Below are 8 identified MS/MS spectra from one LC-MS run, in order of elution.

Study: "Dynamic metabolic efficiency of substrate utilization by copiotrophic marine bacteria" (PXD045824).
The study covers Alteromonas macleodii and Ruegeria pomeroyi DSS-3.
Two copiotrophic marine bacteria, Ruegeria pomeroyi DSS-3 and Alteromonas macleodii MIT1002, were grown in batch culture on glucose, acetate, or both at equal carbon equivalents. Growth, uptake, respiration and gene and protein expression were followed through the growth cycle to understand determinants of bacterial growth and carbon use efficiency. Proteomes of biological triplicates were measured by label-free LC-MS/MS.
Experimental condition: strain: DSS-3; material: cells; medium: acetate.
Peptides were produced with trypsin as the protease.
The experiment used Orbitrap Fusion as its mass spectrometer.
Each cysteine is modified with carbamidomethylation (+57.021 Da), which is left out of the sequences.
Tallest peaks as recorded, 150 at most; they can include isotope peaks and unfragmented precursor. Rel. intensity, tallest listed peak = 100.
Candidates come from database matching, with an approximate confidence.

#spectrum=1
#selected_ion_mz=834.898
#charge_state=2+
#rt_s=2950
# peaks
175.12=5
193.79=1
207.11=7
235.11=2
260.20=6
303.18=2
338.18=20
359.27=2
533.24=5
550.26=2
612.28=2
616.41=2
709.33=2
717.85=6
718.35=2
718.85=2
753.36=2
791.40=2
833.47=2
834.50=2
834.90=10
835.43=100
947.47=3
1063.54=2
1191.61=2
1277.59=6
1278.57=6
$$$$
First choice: YAGGEQCTADKEVLK
Confidence in the match: 99%
Explained intensity: 23%
Neutral mass: 1667.781 Da
Order taken from the database: G3-E5, C7-D10, K11-E12, L14-K15
Peaks accounted for:
ion	m/z
a2	207.11
b2	235.11
y2	260.20
y3	359.27
y5	616.41
y13-NH3++	709.33
y13++	717.85
y13++ iso1	718.35
y13++ iso2	718.85
y14++	753.36
precursor++	834.90
y9	1063.54
y10	1191.61

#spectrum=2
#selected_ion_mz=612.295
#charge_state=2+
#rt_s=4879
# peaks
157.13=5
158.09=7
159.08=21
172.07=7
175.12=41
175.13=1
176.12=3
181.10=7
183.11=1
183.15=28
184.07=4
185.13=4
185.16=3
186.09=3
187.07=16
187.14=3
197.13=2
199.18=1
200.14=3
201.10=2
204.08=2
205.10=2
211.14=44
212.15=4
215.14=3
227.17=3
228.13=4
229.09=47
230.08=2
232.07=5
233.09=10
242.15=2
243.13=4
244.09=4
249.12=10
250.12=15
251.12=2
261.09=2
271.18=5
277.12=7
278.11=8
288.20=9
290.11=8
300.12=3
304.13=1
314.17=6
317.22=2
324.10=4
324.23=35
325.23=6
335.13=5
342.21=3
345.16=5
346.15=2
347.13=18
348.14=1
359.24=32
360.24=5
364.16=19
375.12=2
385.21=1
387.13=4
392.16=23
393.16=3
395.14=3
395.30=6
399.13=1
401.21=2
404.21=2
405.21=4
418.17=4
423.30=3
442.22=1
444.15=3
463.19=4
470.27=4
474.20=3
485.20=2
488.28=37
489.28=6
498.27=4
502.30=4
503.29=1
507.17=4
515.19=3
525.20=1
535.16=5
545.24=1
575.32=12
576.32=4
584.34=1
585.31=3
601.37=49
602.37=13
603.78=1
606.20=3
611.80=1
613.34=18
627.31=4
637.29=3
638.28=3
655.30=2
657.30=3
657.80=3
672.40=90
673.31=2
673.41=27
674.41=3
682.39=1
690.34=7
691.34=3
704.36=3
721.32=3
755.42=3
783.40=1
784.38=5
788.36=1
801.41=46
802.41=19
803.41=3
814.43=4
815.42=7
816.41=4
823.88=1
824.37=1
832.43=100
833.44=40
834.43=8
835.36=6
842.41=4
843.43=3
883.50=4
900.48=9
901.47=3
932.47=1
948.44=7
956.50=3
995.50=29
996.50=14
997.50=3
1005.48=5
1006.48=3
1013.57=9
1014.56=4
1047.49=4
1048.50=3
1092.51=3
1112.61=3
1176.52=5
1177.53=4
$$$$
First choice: GGNYCALEALR
Confidence in the match: 99%
Explained intensity: 56%
Neutral mass: 1222.575 Da
Order taken from the database: G1-N3
Peaks accounted for:
ion	m/z
internal AL-CO	157.13
y1-NH3	158.09
internal GN	172.07
y1	175.12
y1 iso1	176.12
internal AL	185.13
a3	201.10
internal CA-CO	204.08
internal LE-CO	215.14
b3	229.09
internal CA	232.07
internal LE	243.13
internal NY-CO	250.12
internal NY-CO iso1	251.12
y2-NH3	271.18
internal NY	278.11
y2	288.20
internal ALE	314.17
internal YC	324.10
internal GNY	335.13
y3-NH3	342.21
internal CAL	345.16
y3	359.24
y3 iso1	360.24
a4	364.16
b4-NH3	375.12
internal ALEA	385.21
b4	392.16
b4 iso1	393.16
internal YCA	395.14
y4-H2O	470.27
internal CALE	474.20
y4	488.28
y4 iso1	489.28
b5-NH3	535.16
y5-NH3	584.34
y5	601.37
y5 iso1	602.37
precursor-NH3++	603.78
b6-NH3	606.20
y6	672.40
y6 iso1	673.41
y6 iso2	674.41
y7	832.43
y7 iso1	833.44
y7 iso2	834.43
y8	995.50
y8 iso1	996.50
y8 iso2	997.50
y9-NH3	1092.51

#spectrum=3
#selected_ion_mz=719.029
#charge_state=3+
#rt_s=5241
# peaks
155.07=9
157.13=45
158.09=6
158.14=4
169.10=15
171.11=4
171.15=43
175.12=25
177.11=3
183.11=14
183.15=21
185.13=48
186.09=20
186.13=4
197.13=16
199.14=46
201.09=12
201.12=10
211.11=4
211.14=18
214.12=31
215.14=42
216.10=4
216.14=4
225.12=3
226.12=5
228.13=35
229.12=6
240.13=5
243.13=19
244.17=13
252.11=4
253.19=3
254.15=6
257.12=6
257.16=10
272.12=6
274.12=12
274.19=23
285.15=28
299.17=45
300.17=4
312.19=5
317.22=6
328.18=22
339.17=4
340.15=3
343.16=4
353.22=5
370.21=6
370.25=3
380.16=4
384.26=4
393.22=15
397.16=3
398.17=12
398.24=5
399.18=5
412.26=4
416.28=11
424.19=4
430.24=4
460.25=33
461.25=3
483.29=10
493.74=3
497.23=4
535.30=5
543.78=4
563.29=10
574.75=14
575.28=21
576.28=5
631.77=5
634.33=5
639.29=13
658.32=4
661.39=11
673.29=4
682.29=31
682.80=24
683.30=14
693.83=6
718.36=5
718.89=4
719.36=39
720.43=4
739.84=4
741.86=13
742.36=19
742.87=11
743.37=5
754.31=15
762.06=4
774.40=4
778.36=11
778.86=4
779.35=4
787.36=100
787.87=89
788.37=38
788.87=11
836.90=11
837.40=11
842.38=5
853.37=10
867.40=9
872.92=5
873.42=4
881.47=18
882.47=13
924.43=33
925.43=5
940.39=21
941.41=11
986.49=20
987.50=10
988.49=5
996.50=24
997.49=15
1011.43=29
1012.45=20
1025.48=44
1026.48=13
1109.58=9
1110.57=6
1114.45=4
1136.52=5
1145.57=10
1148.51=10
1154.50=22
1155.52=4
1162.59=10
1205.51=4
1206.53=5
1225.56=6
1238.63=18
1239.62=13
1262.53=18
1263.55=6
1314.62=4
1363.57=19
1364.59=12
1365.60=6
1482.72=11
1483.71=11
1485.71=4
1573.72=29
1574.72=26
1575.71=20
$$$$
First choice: ALLNAVPITGGHASYDDGEVR
Confidence in the match: 99%
Explained intensity: 43%
Neutral mass: 2154.065 Da
Order taken from the database: A1-L2, L3-N4, P7-I8, Y15-D16, G18-E19
Peaks accounted for:
ion	m/z
a2	157.13
y1-NH3	158.09
a2 iso1	158.14
y1	175.12
b2	185.13
b2 iso1	186.13
internal TGG	216.10
internal GGH	252.11
y2-NH3	257.16
y2	274.19
internal NAV	285.15
internal LNA	299.17
internal LNA iso1	300.17
internal PIT	312.19
a4	384.26
internal LNAV	398.24
b4	412.26
y4	460.25
y4 iso1	461.25
b5	483.29
internal PITGGH	563.29
y10++	574.75
y5	575.28
y5 iso1	576.28
y12++	631.77
y13++	682.29
y13++ iso1	682.80
y13++ iso2	683.30
y15-H2O++	778.36
y15-H2O++ iso1	778.86
y15++	787.36
y15++ iso1	787.87
y15++ iso2	788.37
y15++ iso3	788.87
y16++	836.90
y16++ iso1	837.40
y7	853.37
y8	940.39
y9	1011.43
y11	1205.51
y12	1262.53
y13	1363.57
y15	1573.72
y15 iso1	1574.72
y15 iso2	1575.71
Probably mixed in: VVEIDGYSSAVGIK [z=2] - b2 199.14, y3 317.22, b3 328.18, y4 416.28, y7 661.39, y9 881.47, y10 996.50, y11 1109.58

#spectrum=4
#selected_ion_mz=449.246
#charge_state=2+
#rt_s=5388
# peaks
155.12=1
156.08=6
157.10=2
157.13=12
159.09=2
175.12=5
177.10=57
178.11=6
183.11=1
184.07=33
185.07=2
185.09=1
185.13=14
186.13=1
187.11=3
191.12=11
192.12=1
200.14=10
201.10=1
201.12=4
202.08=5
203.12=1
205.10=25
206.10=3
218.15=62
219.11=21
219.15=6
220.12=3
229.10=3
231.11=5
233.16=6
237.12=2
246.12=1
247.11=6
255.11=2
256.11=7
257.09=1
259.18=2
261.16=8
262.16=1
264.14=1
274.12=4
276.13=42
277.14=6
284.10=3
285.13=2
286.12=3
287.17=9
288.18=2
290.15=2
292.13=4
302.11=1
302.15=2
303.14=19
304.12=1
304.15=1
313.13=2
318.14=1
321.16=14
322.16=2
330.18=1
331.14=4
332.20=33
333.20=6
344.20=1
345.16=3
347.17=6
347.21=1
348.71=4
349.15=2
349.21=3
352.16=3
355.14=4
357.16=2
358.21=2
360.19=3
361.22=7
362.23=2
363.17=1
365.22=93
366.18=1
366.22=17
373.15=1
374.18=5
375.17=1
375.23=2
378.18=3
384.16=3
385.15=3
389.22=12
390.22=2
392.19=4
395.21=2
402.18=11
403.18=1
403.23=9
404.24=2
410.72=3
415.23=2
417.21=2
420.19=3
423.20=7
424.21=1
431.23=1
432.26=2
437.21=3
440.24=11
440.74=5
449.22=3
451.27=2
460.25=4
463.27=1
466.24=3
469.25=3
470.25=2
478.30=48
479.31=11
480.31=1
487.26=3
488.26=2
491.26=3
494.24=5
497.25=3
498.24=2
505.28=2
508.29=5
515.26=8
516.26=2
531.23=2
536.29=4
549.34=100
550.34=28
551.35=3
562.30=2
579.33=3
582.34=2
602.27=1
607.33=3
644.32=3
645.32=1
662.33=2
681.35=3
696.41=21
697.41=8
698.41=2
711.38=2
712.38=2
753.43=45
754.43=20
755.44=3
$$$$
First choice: GSGFAIFAK
Confidence in the match: 99%
Explained intensity: 78%
Neutral mass: 896.477 Da
Order taken from the database: G1-S2, A8-K9
Peaks accounted for:
ion	m/z
internal AI-CO	157.13
internal GF-CO	177.10
internal GF-CO iso1	178.11
b3-H2O	184.07
b3-H2O iso1	185.07
internal AI	185.13
internal AI iso1	186.13
internal FA-CO	191.12
internal FA-CO iso1	192.12
y2-H2O	200.14
y2-NH3	201.12
b3	202.08
internal GF	205.10
internal GF iso1	206.10
y2	218.15
internal FA	219.11
y2 iso1	219.15
internal FA iso1	220.12
internal IF-CO	233.16
internal IF	261.16
internal IF iso1	262.16
internal SGF-H2O	274.12
internal GFA	276.13
internal GFA iso1	277.14
internal SGF	292.13
a4	321.16
a4 iso1	322.16
b4-H2O	331.14
internal FAI	332.20
internal FAI iso1	333.20
y3-H2O	347.21
y6++	348.71
b4	349.15
y6++ iso1	349.21
internal SGFA	363.17
y3	365.22
y3 iso1	366.22
internal GFAI	389.22
internal GFAI iso1	390.22
a5	392.19
b5-H2O	402.18
b5-H2O iso1	403.18
internal AIFA	403.23
internal AIFA iso1	404.24
b5	420.19
precursor-H2O++	440.24
precursor-H2O++ iso1	440.74
y4	478.30
y4 iso1	479.31
y4 iso2	480.31
b6-H2O	515.26
b6-H2O iso1	516.26
y5	549.34
y5 iso1	550.34
y5 iso2	551.35
b7-H2O	662.33
y6	696.41
y6 iso1	697.41
y6 iso2	698.41
y7	753.43
y7 iso1	754.43
y7 iso2	755.44

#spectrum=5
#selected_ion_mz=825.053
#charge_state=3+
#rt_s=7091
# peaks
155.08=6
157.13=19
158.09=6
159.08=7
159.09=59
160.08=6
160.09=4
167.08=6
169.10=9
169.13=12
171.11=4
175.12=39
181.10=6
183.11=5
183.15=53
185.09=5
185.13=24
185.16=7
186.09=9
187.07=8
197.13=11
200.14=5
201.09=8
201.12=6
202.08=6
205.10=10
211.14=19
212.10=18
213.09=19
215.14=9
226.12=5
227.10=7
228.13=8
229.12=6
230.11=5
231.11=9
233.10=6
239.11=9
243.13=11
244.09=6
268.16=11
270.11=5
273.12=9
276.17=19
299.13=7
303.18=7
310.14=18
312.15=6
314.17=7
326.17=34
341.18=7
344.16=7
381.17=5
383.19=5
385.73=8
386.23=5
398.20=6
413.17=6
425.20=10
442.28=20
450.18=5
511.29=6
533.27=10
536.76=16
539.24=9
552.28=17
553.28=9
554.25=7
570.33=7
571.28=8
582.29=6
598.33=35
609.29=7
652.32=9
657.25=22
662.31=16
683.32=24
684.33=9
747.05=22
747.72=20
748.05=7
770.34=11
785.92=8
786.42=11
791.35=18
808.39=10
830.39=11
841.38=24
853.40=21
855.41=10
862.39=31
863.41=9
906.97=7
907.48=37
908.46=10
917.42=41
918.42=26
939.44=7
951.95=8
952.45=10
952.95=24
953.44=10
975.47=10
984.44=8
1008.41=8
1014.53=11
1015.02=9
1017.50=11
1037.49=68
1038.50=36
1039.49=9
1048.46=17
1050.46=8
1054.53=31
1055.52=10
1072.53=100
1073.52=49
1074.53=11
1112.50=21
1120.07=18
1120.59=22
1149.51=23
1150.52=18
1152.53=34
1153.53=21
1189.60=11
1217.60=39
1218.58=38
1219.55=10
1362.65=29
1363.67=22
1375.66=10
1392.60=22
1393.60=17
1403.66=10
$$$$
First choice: ASNANLGPDKLDQTMSFMFETR
Confidence in the match: 99%
Explained intensity: 18%
Neutral mass: 2472.137 Da
Order taken from the database: A1-S2, N5-L6, G7-L11, D12-Q13, F19-E20
Peaks accounted for:
ion	m/z
y1-NH3	158.09
b2	159.08
y1	175.12
b3	273.12
y2	276.17
b4	344.16
y4	552.28
y4 iso1	553.28
b6-NH3	554.25
b6	571.28
y5	683.32
y5 iso1	684.33
y13-H2O++	808.39
y6	830.39
y7	917.42
y7 iso1	918.42
y16++	951.95
b18-H2O++	952.45
y8	1048.46
y9	1149.51
y9 iso1	1150.52
y11	1392.60
y11 iso1	1393.60

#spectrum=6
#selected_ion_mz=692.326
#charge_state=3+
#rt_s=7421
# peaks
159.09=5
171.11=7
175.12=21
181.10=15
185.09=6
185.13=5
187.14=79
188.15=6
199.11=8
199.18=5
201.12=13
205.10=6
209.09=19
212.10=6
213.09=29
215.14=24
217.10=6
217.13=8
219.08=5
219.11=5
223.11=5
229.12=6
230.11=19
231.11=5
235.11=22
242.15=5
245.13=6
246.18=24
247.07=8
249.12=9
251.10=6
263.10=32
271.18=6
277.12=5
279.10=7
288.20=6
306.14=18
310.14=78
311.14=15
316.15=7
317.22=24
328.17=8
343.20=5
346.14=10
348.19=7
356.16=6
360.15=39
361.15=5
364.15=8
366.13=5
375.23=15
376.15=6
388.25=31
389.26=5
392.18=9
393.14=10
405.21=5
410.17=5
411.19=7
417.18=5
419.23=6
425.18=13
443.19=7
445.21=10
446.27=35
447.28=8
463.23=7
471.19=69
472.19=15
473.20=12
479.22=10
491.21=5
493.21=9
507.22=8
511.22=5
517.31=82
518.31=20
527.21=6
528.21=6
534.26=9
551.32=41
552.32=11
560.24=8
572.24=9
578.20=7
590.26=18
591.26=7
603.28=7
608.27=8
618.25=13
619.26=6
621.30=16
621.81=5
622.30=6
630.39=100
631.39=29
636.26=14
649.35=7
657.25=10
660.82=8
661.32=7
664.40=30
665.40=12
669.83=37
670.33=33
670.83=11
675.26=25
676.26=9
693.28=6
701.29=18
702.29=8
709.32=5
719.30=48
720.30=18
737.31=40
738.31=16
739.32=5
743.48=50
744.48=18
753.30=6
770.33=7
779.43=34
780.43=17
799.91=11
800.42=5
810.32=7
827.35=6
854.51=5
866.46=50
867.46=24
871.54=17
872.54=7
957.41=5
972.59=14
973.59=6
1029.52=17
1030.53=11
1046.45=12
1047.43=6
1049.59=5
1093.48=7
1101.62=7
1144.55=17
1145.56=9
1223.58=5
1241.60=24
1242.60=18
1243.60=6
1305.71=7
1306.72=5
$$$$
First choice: EPFDFTPPDYSDLYAAVK
Confidence in the match: 99%
Explained intensity: 49%
Neutral mass: 2073.956 Da
Order taken from the database: E1-F5, V17-K18
Peaks accounted for:
ion	m/z
a2	199.11
b2-H2O	209.09
internal AAV	242.15
y2	246.18
internal YAA	306.14
internal PPD	310.14
internal PPD iso1	311.14
internal SDL	316.15
y3	317.22
internal DFT-H2O	346.14
internal LYA	348.19
b3-H2O	356.16
internal PFD	360.15
internal DFT	364.15
internal DYS	366.13
internal PDY	376.15
y4	388.25
y4 iso1	389.26
internal DLY	392.18
internal YAAV	405.21
internal FDF	410.17
internal TPPD	411.19
b4-H2O	471.19
b4-H2O iso1	472.19
internal PPDY	473.20
internal PFDF	507.22
internal FDFT	511.22
y5	551.32
y5 iso1	552.32
internal PPDYS	560.24
a5	608.27
y11++	621.30
y11++ iso1	621.81
y11++ iso2	622.30
b5	636.26
y12-H2O++	660.82
y12-H2O++ iso1	661.32
y6	664.40
y6 iso1	665.40
y12++	669.83
y12++ iso1	670.33
y12++ iso2	670.83
internal PPDYSD	675.26
internal PPDYSD iso1	676.26
a6	709.32
b6-H2O	719.30
b6-H2O iso1	720.30
b6	737.31
b6 iso1	738.31
b6 iso2	739.32
y7	779.43
y7 iso1	780.43
y8	866.46
y8 iso1	867.46
y9	1029.52
y9 iso1	1030.53
b9	1046.45
y10	1144.55
y10 iso1	1145.56
y11	1241.60
y11 iso1	1242.60
y11 iso2	1243.60

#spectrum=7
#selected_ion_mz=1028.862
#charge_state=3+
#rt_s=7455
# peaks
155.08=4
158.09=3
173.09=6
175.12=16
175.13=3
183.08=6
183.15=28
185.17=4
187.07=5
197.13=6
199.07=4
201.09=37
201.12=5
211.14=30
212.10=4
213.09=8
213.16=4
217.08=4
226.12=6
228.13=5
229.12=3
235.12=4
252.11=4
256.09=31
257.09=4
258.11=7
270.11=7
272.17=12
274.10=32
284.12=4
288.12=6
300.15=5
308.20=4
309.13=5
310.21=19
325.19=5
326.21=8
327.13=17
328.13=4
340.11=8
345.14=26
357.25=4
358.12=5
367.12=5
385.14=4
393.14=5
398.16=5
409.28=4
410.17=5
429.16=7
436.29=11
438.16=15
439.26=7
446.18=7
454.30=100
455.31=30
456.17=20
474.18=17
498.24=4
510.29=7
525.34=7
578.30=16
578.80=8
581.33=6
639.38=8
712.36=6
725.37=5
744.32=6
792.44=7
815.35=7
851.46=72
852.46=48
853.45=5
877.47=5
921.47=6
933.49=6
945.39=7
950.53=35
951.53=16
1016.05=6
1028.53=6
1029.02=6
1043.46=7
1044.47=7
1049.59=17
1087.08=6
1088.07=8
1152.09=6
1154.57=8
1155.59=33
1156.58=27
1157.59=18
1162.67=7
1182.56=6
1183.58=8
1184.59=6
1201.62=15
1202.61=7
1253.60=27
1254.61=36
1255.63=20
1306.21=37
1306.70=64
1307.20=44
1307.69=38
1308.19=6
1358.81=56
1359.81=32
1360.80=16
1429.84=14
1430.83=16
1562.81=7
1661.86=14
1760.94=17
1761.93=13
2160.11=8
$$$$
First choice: GSEAEPIVEAAMFEGHAPVLVVPDNAPPLK
Confidence in the match: 99%
Explained intensity: 55%
Neutral mass: 3083.564 Da
Order taken from the database: G1-E3, P6-E9, M12-H16, P18-V19, P23-D24, P28-K30
Peaks accounted for:
ion	m/z
internal EA-CO	173.09
internal EA-H2O	183.08
internal PI-CO	183.15
internal IV-CO	185.17
internal EG	187.07
internal PV	197.13
internal SE-H2O	199.07
internal EA	201.09
internal VE-CO	201.12
internal PI	211.14
internal PD	213.09
internal IV	213.16
internal SE	217.08
internal VE	229.12
b3-H2O	256.09
internal SEA-H2O	270.11
b3	274.10
internal SEA	288.12
internal VEA	300.15
internal PPL	308.20
internal PIV	310.21
b4-H2O	327.13
b4	345.14
y3	357.25
internal PDNA	398.16
internal PVLV	409.28
y4-H2O	436.29
internal EPIV	439.26
y4	454.30
y4 iso1	455.31
b5-H2O	456.17
b5	474.18
internal PIVEA	510.29
y5	525.34
internal PIVEAA	581.33
y6	639.38
y8	851.46
y8 iso1	852.46
y9-NH3	933.49
y9	950.53
y9 iso1	951.53
y19++	1016.05
y10	1049.59
y21++	1087.08
y11	1162.67
y25++	1306.21
y13	1358.81
y13 iso1	1359.81
y14	1429.84
y14 iso1	1430.83

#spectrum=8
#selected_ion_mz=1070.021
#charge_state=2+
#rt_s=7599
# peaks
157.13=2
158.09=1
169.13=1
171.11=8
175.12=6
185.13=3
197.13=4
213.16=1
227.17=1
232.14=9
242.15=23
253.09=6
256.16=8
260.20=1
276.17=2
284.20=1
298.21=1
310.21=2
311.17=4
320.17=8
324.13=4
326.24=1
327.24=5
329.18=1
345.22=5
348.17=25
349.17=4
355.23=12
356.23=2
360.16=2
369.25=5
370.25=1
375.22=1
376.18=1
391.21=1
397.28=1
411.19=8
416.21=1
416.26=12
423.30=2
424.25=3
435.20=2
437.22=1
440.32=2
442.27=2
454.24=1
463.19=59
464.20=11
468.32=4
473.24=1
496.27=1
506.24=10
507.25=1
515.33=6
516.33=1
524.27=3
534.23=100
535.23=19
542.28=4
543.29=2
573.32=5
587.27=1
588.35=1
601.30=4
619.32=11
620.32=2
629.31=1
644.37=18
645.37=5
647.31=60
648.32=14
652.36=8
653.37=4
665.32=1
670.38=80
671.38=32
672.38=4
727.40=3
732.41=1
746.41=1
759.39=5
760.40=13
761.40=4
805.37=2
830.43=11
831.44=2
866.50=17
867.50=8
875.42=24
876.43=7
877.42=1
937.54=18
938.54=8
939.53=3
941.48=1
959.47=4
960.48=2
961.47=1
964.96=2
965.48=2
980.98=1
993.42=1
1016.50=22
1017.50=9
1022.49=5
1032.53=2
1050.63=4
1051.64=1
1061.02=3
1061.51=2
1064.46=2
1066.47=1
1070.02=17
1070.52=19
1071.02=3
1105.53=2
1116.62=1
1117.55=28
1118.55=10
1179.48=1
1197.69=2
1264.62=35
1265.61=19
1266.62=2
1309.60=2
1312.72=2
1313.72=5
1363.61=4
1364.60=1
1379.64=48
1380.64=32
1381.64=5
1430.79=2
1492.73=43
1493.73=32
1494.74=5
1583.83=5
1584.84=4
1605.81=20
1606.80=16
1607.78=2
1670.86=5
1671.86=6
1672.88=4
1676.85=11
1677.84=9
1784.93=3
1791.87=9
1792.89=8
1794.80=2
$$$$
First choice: [Gln->pyro-Glu]-QVHDALLDFTGEADEVALGR
Confidence in the match: 99%
Explained intensity: 69%
Neutral mass: 2138.027 Da
Order taken from the database: Q1-V2
Peaks accounted for:
ion	m/z
internal AL-CO	157.13
y1-NH3	158.09
y1	175.12
internal AL	185.13
internal LL	227.17
y2	232.14
internal HD	253.09
internal VAL	284.20
internal ALL	298.21
a3	320.17
internal HDA	324.13
y3	345.22
b3	348.17
b3 iso1	349.17
internal LDF	376.18
y4	416.26
a4	435.20
internal HDAL	437.22
b4	463.19
b4 iso1	464.20
a5	506.24
y5	515.33
b5	534.23
b5 iso1	535.23
a6	619.32
a6 iso1	620.32
b6-H2O	629.31
y6	644.37
y6 iso1	645.37
b6	647.31
b6 iso1	648.32
y7	759.39
b7	760.40
b7 iso1	761.40
y8	830.43
b8	875.42
b8 iso1	876.43
y9	959.47
y9 iso1	960.48
y18++	964.96
y10	1016.50
y10 iso1	1017.50
b9	1022.49
precursor-H2O++	1061.02
precursor-H2O++ iso1	1061.51
precursor++	1070.02
precursor++ iso1	1070.52
precursor++ iso2	1071.02
b10-H2O	1105.53
y11	1117.55
y11 iso1	1118.55
y12	1264.62
y12 iso1	1265.61
y12 iso2	1266.62
b12	1309.60
b13-NH3	1363.61
y13	1379.64
y13 iso1	1380.64
y13 iso2	1381.64
y14	1492.73
y14 iso1	1493.73
y15	1605.81
y15 iso1	1606.80
y16	1676.85
y16 iso1	1677.84
y17	1791.87
b17	1794.80
Probably mixed in: VAALLSGDVDFIAPVPPTDLK [z=2] - b2 171.11, b3 242.15, y2 260.20, b4 355.23, y3 375.22, b5 468.32, y5 573.32, y6 670.38, b8 727.40, y8 866.50, y9 937.54, y11 1197.69, y12 1312.72, y15 1583.83, y16 1670.86